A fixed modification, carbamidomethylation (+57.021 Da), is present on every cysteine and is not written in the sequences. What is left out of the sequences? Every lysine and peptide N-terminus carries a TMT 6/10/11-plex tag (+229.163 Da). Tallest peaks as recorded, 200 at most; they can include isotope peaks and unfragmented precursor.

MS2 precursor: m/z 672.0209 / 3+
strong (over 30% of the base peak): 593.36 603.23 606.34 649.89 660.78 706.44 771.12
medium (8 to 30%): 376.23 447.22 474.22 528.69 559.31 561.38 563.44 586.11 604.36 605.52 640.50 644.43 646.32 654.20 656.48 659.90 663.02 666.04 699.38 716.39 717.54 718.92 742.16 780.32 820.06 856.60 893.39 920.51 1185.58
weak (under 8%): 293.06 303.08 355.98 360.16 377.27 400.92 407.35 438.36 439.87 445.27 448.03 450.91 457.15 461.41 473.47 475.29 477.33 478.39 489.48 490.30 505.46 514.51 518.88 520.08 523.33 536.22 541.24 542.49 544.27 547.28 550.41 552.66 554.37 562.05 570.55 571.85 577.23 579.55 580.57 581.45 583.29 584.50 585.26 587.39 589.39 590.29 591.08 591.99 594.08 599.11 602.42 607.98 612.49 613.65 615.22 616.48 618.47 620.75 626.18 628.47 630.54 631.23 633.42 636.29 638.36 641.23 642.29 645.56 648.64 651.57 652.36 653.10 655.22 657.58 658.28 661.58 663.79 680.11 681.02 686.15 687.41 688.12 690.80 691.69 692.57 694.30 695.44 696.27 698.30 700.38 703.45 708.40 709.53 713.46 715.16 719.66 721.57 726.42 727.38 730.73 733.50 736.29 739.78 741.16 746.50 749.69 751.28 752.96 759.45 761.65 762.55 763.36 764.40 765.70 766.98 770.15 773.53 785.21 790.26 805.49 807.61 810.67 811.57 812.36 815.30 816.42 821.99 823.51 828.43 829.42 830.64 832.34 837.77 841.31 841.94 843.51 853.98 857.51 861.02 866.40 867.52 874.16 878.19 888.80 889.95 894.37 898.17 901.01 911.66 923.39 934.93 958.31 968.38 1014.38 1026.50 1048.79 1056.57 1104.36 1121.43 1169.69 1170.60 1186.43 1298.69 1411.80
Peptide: VYSNSIYELLENGQR
Assignment confidence: 0.98
Modifications: only the fixed ones; Monoisotopic mass: 2013.0370 Da; Explained intensity: 39%; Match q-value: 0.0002; Protein: Stimulator of interferon genes protein (STING1, Q86WV6); Protein positions: 239-253; Order not shown by the fragments: V1-S5
Labelled peaks:
360.16 y3
447.22 b6 2+
474.22 y4
475.29 y4 iso1
528.69 b7 2+
561.38 y9 2+ or b3-H2O
586.11 y5-NH3
593.36 b8 2+
603.23 y5
604.36 y5 iso1
649.89 b9 2+
666.04 precursor-H2O 3+
699.38 y6-NH3
700.38 y6-NH3 iso1
706.44 b10 2+
716.39 y6
717.54 y6 iso1
771.12 b11 2+
780.32 b5
829.42 y7
856.60 b13 2+
893.39 b6
894.37 b6 iso1
920.51 b14 2+
1056.57 b7
1185.58 b8
1186.43 b8 iso1
1298.69 b9
1411.80 b10

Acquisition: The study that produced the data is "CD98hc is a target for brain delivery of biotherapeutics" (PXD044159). Species: Homo sapiens. The protein sample was treated with trypsin for digestion. Instrument = Orbitrap Fusion; fragmentation = CID. Fragment m/z values are accurate only to about 0.5.